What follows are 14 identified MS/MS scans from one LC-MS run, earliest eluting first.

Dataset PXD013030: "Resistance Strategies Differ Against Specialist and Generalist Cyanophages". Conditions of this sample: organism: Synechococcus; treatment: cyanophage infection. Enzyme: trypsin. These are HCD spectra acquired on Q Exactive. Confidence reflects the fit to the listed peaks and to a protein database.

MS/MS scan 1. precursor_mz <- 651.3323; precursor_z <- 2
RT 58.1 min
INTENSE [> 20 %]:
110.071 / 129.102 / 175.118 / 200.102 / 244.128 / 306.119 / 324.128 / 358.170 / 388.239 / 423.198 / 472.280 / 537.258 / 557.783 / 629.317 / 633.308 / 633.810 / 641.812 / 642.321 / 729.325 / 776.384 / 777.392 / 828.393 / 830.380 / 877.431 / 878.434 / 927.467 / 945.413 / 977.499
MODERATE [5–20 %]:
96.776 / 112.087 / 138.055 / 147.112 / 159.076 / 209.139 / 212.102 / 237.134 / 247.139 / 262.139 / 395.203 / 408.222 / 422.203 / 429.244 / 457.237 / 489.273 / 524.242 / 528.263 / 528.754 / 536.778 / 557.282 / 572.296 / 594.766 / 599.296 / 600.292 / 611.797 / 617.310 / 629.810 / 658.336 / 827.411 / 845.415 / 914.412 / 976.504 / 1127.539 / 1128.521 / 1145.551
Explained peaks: 112.087 Imm-R-NH3 | 159.076 b2 | 175.118 y1 | 212.102 b3-H2O | 358.170 b4 | 388.239 y3 | 429.244 a5 | 457.237 b5 | 528.263 y9-NH3^2+ | 536.778 y9^2+ | 572.296 y10^2+ | 599.296 y5-H2O | 600.292 y5-NH3 | 617.310 y5 | 642.321 p-H2O^2+ | 729.325 y6-NH3 | 827.411 y7-H2O | 828.393 y7-NH3 | 845.415 y7 | 914.412 b9 | 927.467 y8-NH3 | 1127.539 b11
ID: GTAQVVENDGRR 0.99
PTMs: none
Cleavages seen: 7 of 11
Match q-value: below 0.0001
Observed mass: 1300.650 Da
Order taken from the database: G1-T2, V6-E7, N8-D9, G10-R11

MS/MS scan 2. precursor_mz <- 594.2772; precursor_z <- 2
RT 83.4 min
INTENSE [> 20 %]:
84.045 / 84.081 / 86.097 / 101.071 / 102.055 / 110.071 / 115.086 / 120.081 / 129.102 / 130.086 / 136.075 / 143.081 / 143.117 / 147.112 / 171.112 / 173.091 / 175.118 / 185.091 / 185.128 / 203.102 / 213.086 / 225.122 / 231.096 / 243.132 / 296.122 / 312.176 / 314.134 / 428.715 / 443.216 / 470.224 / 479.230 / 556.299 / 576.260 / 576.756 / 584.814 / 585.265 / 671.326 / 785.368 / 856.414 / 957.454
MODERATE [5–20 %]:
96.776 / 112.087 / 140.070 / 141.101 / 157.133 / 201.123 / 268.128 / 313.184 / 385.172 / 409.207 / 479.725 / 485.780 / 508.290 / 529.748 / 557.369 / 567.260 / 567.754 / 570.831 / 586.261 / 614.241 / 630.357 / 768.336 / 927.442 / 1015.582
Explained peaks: 84.045 Imm-E-H2O | 86.097 Imm-L/I | 102.055 a1 | 110.071 Imm-H | 112.087 Imm-R-NH3 | 173.091 internal TA | 175.118 y1 | 203.102 a2 | 213.086 b2-H2O | 231.096 b2 | 312.176 y2 | 314.134 b3-H2O | 385.172 b4-H2O | 443.216 y3 | 470.224 y8-H2O^2+ | 479.230 y8^2+ | 529.748 y9^2+ | 556.299 y4 | 585.265 p-H2O^2+ | 614.241 b6-H2O | 671.326 y5 | 768.336 y6-NH3 | 785.368 y6 | 856.414 y7 | 957.454 y8
ID: ETTANDLMHR 0.99
PTMs: none
Cleavages seen: 9 of 9
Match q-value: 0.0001
Observed mass: 1186.540 Da
Order taken from the database: none

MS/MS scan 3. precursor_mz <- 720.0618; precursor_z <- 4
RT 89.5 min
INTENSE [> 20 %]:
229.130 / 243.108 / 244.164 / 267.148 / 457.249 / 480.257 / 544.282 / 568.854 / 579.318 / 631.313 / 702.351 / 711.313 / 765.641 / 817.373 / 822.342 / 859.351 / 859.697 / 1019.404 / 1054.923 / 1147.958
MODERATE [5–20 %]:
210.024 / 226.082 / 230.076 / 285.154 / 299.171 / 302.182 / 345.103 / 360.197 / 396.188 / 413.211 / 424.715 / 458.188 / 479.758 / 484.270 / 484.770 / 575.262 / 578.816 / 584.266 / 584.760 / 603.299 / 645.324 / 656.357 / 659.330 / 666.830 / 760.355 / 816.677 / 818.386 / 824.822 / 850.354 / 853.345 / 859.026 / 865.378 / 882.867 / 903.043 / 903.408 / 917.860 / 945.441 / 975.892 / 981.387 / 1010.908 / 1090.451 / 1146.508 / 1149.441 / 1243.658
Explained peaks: 229.130 y5^2+ | 230.076 internal GDG | 243.108 internal NQ | 267.148 b3-H2O | 285.154 b3 | 299.171 internal QGI | 360.197 y4 | 396.188 b4-NH3 | 413.211 b4 | 457.249 y5 | 544.282 y6 | 631.313 y7 | 760.355 y8 | 765.641 y25^3+ | 817.373 y9 | 822.342 y27^3+ | 859.026 b28^3+ | 882.867 y19^2+ | 903.043 y29^3+ | 945.441 y10 | 975.892 y21^2+ | 1010.908 y22-NH3^2+ | 1019.404 y22^2+ | 1054.923 y23^2+ | 1090.451 y24^2+ | 1146.508 y13 | 1147.958 y25^2+
ID: GLNQGIDAASADGHDHGDGSGQGESSPGGAR 0.99
PTMs: none
Cleavages seen: 18 of 30
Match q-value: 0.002
Observed mass: 2876.218 Da
Order taken from the database: G1-L2, G5-I6, A11-D12, G13-D18, G19-G21, G29-R31

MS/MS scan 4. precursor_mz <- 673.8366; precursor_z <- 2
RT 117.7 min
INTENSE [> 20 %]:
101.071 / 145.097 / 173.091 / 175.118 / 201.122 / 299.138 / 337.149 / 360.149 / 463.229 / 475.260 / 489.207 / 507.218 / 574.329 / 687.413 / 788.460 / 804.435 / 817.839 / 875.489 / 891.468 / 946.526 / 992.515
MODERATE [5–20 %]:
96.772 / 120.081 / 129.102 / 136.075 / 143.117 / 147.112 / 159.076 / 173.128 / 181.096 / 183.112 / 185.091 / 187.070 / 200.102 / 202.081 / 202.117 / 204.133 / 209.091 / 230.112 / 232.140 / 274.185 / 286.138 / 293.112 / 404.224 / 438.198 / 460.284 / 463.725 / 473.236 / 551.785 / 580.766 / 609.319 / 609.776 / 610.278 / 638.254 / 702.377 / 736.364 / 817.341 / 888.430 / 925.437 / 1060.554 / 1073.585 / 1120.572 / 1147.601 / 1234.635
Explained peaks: 101.071 Imm-Q | 175.118 y1 | 209.091 b2-H2O | 274.185 y2 | 337.149 b3-H2O | 438.198 b4-H2O | 460.284 y4 | 551.785 y10-H2O^2+ | 574.329 y5 | 609.319 y11^2+ | 804.435 y7 | 891.468 y8 | 992.515 y9 | 1120.572 y10
ID: EPQTSMVNSVVR 0.99
PTMs: none
Cleavages seen: 9 of 11
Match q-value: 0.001
Observed mass: 1345.659 Da
Order taken from the database: M6-V7, S9-V10
Apparently also in the isolation window: ISSNASTIVASAAR (2+, m/z 674.36): 201.122 b2 | 404.224 y4 | 473.236 b5 | 475.260 y5 | 687.413 y7 | 788.460 y8 | 875.489 y9 | 946.526 y10 | 1147.601 y12 | 1234.635 y13

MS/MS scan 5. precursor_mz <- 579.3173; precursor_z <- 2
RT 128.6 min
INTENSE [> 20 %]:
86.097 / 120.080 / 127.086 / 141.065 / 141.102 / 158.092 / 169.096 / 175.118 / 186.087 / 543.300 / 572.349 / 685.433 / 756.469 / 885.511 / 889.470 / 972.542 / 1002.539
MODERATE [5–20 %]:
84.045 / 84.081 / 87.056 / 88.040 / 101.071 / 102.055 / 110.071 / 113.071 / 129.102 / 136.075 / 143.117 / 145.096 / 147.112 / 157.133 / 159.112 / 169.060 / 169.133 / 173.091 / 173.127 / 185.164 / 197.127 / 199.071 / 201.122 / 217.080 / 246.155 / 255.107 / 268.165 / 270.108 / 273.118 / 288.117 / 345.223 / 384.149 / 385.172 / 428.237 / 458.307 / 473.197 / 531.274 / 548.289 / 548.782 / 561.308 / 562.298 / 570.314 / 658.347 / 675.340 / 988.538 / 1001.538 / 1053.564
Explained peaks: 84.045 Imm-E-H2O | 86.097 Imm-L/I | 87.056 a1 | 102.055 Imm-E | 158.092 a2 | 169.060 b2-NH3 | 175.118 y1 | 186.087 b2 | 199.071 internal SE-H2O | 217.080 internal SE | 246.155 y2 | 255.107 b3-H2O | 270.108 internal ASE-H2O | 273.118 b3 | 288.117 internal ASE | 345.223 y3 | 384.149 b4-H2O | 458.307 y4 | 473.197 b5 | 570.314 p-H2O^2+ | 572.349 y5 | 685.433 y6 | 756.469 y7 | 885.511 y8 | 972.542 y9
ID: NASEAINLVAR 0.99
PTMs: none
Cleavages seen: 9 of 10
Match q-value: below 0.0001
Observed mass: 1156.620 Da
Order taken from the database: N1-A2

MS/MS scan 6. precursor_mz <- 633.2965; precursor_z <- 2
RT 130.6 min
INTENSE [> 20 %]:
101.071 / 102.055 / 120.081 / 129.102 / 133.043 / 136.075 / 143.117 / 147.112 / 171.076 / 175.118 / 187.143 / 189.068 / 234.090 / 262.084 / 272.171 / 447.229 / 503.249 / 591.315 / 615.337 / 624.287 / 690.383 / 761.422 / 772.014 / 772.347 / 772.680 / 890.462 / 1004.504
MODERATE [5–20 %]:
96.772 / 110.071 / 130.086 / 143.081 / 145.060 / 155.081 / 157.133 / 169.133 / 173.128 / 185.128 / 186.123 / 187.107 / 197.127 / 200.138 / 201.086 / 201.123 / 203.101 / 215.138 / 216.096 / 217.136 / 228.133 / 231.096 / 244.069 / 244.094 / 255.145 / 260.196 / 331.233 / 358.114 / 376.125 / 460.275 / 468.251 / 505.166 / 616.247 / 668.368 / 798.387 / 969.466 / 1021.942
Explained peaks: 102.055 Imm-E | 129.102 y1-H2O | 130.086 y1-NH3 | 133.043 a1 | 147.112 y1 | 234.090 a2 | 260.196 y2 | 262.084 b2 | 331.233 y3 | 358.114 b3-H2O | 376.125 b3 | 460.275 y4 | 505.166 b4 | 591.315 y5 | 624.287 p-H2O^2+ | 690.383 y6 | 761.422 y7 | 890.462 y8 | 1004.504 y9
ID: C(cam)TNEAVMEALK 0.99
PTMs: carbamidomethylation on C1
Cleavages seen: 9 of 10
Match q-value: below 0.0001
Observed mass: 1264.578 Da
Order taken from the database: C1-T2

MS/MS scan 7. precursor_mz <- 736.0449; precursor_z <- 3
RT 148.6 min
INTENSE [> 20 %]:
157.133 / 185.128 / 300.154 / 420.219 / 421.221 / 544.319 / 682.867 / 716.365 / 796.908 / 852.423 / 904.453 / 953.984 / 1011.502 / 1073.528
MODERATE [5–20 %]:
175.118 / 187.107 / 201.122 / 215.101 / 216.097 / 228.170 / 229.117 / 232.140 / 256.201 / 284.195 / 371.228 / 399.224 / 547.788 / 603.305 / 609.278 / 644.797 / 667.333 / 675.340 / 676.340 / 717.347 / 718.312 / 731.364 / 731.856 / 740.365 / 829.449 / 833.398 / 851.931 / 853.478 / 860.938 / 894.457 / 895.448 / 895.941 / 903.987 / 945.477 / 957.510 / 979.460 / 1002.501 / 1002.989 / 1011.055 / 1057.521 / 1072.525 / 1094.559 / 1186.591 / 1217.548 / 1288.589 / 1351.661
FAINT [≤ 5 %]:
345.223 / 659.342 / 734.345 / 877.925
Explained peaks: 157.133 a2 | 175.118 y1 | 185.128 b2 | 187.107 internal VS | 201.122 internal LD-CO | 215.101 internal DV | 216.097 internal SQ | 229.117 internal LD | 232.140 y2 | 300.154 b3 | 345.223 y3 | 371.228 a4 | 399.224 b4 | 544.319 y5 | 547.788 y10^2+ | 603.305 y11-NH3^2+ | 659.342 y6 | 667.333 y12-H2O^2+ | 676.340 y12^2+ | 716.365 y7 | 731.364 y13-H2O^2+ | 731.856 y13-NH3^2+ | 740.365 y13^2+ | 796.908 y14^2+ | 829.449 y8 | 851.931 y15-H2O^2+ | 852.423 y15-NH3^2+ | 860.938 y15^2+ | 895.448 y16-H2O^2+ | 895.941 y16-NH3^2+ | 904.453 y16^2+ | 945.477 y17-NH3^2+ | 953.984 y17^2+ | 957.510 y9 | 1002.501 y18-H2O^2+ | 1002.989 y18-NH3^2+ | 1011.502 y18^2+ | 1094.559 y10 | 1351.661 y12
ID: ALDVSQLQEQHQLGDAQLGR 0.99
PTMs: none
Cleavages seen: 16 of 19
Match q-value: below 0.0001
Observed mass: 2205.113 Da
Order taken from the database: A1-L2, E9-Q10, A16-Q17
Apparently also in the isolation window: LAAC(cam)YM(ox)ESLASLK (2+, m/z 736.86): 894.457 y8 | 1057.521 y9 | 1217.548 y10 | 1288.589 y11

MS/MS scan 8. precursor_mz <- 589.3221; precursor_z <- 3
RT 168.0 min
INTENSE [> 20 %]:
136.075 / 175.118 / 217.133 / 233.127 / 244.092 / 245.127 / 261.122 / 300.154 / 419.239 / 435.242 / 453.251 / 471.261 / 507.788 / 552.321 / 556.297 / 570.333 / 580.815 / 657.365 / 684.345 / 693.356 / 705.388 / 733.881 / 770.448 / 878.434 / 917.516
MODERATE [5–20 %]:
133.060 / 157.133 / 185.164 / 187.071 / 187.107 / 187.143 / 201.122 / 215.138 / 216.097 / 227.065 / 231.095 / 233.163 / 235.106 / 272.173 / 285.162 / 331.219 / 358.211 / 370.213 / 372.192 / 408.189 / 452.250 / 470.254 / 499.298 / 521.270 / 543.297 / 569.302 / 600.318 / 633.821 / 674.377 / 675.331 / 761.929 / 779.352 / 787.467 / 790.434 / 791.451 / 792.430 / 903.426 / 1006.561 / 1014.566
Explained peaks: 175.118 y1 | 216.097 a2 | 227.065 b2-NH3 | 244.092 b2 | 331.219 y2 | 543.297 y4 | 600.318 y10^2+ | 705.388 y12^2+ | 761.929 y13^2+
ID: DQIPLVVIETDPDRR 0.90
PTMs: none
Cleavages seen: 6 of 14
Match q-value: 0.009
Observed mass: 1764.944 Da
Order taken from the database: D1-Q2, P4-L5, V6-D11, P12-D13

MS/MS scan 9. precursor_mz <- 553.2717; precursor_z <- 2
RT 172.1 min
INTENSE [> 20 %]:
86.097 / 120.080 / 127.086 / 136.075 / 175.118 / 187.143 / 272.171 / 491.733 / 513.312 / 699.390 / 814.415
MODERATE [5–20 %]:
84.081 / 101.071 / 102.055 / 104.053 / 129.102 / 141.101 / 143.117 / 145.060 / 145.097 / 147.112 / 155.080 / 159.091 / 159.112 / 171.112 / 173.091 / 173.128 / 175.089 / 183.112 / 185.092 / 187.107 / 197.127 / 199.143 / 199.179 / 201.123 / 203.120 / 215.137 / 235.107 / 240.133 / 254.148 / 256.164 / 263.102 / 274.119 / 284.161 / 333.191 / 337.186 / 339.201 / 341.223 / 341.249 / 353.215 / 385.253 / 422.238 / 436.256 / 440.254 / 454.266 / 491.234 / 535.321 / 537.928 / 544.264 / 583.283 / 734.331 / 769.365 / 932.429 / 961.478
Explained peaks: 86.097 Imm-L/I | 101.071 Imm-Q | 120.080 Imm-F | 145.060 b2 | 159.091 Imm-W | 175.118 y1 | 235.107 internal SF | 263.102 internal FD | 272.171 y2 | 274.119 b3-H2O | 339.201 internal QLP | 385.253 y3 | 513.312 y4 | 544.264 p-H2O^2+ | 699.390 y5 | 814.415 y6 | 961.478 y7
ID: GSFDWQLPR 0.99
PTMs: none
Cleavages seen: 7 of 8
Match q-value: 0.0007
Observed mass: 1104.529 Da
Order taken from the database: G1-S2

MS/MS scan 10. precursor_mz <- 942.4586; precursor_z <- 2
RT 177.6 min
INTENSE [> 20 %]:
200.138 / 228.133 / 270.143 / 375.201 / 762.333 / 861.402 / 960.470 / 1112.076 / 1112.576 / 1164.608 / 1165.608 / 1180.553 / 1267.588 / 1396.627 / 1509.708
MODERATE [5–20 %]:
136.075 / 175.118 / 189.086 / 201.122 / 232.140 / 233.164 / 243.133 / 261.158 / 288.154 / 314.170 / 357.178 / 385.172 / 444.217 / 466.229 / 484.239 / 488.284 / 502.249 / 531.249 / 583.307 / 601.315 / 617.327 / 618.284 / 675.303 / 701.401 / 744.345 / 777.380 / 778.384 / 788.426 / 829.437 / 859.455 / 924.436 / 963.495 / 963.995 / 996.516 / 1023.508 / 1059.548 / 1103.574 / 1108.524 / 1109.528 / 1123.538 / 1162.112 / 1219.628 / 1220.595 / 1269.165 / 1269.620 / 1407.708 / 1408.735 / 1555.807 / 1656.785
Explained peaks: 136.075 Imm-Y | 175.118 y1 | 200.138 a2 | 228.133 b2 | 232.140 y2 | 233.164 internal LF-CO | 243.133 internal LE | 261.158 internal LF | 375.201 b3 | 444.217 y4 | 488.284 b4 | 531.249 y5 | 617.327 b5 | 618.284 y6 | 675.303 y7 | 762.333 y8 | 861.402 y9 | 924.436 b8 | 960.470 y10 | 1023.508 b9 | 1123.538 y11 | 1180.553 y12 | 1267.588 y13 | 1396.627 y14 | 1509.708 y15 | 1656.785 y16
ID: NLFLESGYVVSGSSPDGR 0.99
PTMs: none
Cleavages seen: 15 of 17
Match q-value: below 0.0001
Observed mass: 1882.903 Da
Order taken from the database: N1-L2, P15-D16

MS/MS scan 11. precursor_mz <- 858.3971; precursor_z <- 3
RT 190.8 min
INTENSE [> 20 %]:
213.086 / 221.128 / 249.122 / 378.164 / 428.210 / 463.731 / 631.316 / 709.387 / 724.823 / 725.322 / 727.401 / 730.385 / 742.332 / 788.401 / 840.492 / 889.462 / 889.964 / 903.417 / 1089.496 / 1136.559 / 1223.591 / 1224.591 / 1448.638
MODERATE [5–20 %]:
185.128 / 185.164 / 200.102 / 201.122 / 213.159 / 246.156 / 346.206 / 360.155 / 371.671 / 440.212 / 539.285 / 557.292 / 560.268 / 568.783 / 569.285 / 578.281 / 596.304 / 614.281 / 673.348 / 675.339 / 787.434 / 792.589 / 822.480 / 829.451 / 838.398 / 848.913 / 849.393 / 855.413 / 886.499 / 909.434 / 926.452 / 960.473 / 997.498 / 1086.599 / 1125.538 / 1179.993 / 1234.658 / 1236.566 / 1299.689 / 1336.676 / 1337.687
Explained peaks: 346.206 y3 | 360.155 internal PDF | 614.281 b5 | 724.823 y12^2+ | 725.322 b6-NH3 | 742.332 b6 | 788.401 y7 | 838.398 b7-NH3 | 855.413 b7 | 903.417 y8 | 909.434 b8-NH3 | 926.452 b8 | 997.498 b9 | 1089.496 y9 | 1125.538 b10 | 1236.566 y10 | 1448.638 y12
ID: QQDLEQLAAQPDFWDDQQAAQK 0.99
PTMs: none
Cleavages seen: 11 of 21
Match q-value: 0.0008
Observed mass: 2572.169 Da
Order taken from the database: Q1-E5, P11-D12, D16-A19, A20-K22

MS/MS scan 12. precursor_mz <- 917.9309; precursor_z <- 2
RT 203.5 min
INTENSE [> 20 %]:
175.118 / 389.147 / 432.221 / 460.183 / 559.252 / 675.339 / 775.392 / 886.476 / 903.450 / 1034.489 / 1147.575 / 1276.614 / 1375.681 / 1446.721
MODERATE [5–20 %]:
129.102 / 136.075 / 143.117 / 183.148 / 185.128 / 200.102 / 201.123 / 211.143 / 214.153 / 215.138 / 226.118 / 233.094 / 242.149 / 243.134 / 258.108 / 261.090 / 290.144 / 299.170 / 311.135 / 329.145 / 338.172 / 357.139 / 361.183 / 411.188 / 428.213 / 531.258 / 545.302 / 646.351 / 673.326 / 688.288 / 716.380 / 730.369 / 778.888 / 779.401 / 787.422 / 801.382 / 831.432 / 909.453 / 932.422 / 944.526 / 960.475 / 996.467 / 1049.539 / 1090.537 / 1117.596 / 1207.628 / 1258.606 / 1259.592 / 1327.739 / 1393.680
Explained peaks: 175.118 y1 | 185.128 internal LA | 200.102 internal QA | 215.138 internal TL | 233.094 a2 | 243.134 internal EL | 258.108 internal EQ | 261.090 b2 | 290.144 y2 | 299.170 internal QAV | 311.135 internal EQA-H2O | 329.145 internal EQA | 361.183 y3 | 389.147 b3 | 428.213 internal EQAV | 432.221 y4 | 460.183 b4 | 531.258 a5 | 545.302 y5 | 559.252 b5 | 646.351 y6 | 688.288 b6 | 775.392 y7 | 778.888 y14-H2O^2+ | 801.382 b7 | 903.450 y8 | 932.422 b8 | 1034.489 y9 | 1147.575 y10 | 1258.606 y11-H2O | 1259.592 y11-NH3 | 1276.614 y11 | 1375.681 y12 | 1446.721 y13
ID: MEQAVELMQETLAADR 0.99
PTMs: none
Cleavages seen: 14 of 15
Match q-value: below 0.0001
Observed mass: 1833.847 Da
Order taken from the database: M1-E2

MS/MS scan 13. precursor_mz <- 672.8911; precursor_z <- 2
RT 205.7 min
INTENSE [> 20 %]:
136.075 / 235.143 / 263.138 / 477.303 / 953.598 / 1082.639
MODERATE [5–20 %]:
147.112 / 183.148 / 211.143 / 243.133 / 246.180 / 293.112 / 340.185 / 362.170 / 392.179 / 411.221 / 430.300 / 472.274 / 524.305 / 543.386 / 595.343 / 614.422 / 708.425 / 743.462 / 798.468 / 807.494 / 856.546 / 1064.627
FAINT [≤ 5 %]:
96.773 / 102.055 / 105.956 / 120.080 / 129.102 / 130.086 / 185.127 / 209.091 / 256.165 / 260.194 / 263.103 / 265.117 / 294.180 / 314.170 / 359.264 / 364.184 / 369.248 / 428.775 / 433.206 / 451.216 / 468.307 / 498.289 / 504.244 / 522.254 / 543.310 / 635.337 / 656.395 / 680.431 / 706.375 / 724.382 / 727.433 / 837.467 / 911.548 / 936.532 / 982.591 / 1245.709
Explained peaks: 102.055 Imm-E | 129.102 y1-H2O | 130.086 y1-NH3 | 136.075 Imm-Y | 147.112 y1 | 183.148 internal PL-CO | 185.127 internal AI | 211.143 internal PL | 235.143 a2 | 243.133 internal LE | 246.180 y2 | 256.165 internal AIA | 263.138 b2 | 265.117 internal YE-CO | 293.112 internal YE | 314.170 internal LEA | 340.185 internal EPL | 359.264 y3 | 364.184 a3 | 369.248 internal AIAL | 392.179 b3 | 411.221 internal PLEA | 428.775 y8^2+ | 430.300 y4 | 477.303 y9^2+ | 524.305 internal PLEAI | 543.386 y5 | 595.343 internal PLEAIA | 614.422 y6 | 743.462 y7 | 856.546 y8 | 953.598 y9 | 1064.627 y10-H2O | 1082.639 y10 | 1245.709 y11
ID: VYEPLEAIALVK 0.99
PTMs: none
Cleavages seen: 11 of 11
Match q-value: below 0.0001
Observed mass: 1343.768 Da
Order taken from the database: none
Apparently also in the isolation window: FDVAIAALAPDLK (2+, m/z 672.38): 260.194 y2 | 263.103 b2 | 362.170 b3 | 433.206 b4 | 472.274 y4 | 543.310 y5 | 656.395 y6 | 727.433 y7 | 798.468 y8 | 911.548 y9 | 982.591 y10

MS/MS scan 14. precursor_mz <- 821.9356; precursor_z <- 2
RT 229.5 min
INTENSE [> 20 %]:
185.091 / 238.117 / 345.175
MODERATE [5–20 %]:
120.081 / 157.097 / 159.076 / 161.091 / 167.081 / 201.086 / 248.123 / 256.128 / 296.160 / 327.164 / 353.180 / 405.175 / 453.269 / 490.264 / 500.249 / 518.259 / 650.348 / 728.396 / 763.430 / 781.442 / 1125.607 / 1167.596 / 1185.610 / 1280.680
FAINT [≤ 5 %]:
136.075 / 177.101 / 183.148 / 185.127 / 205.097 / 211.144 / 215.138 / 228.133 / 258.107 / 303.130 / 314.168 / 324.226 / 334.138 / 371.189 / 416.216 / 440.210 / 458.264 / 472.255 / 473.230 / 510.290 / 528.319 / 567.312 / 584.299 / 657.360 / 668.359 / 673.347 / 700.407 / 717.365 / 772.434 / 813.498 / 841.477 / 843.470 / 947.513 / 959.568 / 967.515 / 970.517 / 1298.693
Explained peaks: 120.081 Imm-F | 157.097 internal PS-CO | 159.076 internal GT | 161.091 y2 | 167.081 internal PS-H2O | 177.101 internal GF-CO | 183.148 internal PL-CO | 185.091 internal PS | 185.127 internal AL | 201.086 b2 | 205.097 internal GF | 211.144 internal PL | 215.138 internal TL | 238.117 internal PSA-H2O | 248.123 y3 | 256.128 internal PSA | 296.160 b3-H2O | 314.168 b3 | 324.226 internal PLL | 327.164 y4-H2O | 345.175 y4 | 353.180 b4-H2O | 371.189 b4 | 453.269 internal PLLE | 490.264 a5 | 500.249 b5-H2O | 510.290 internal PLLEG | 518.259 b5 | 567.312 internal PLLEGG | 673.347 y8 | 728.396 b7 | 841.477 b8 | 970.517 b9 | 1125.607 y12 | 1167.596 b12-H2O | 1185.610 b12 | 1280.680 b13-H2O | 1298.693 b13
ID: EALGFPLLEGGTLPSAA 0.99
PTMs: none
Cleavages seen: 11 of 16
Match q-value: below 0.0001
Observed mass: 1641.857 Da
Order taken from the database: E1-A2, P6-L7, G10-T12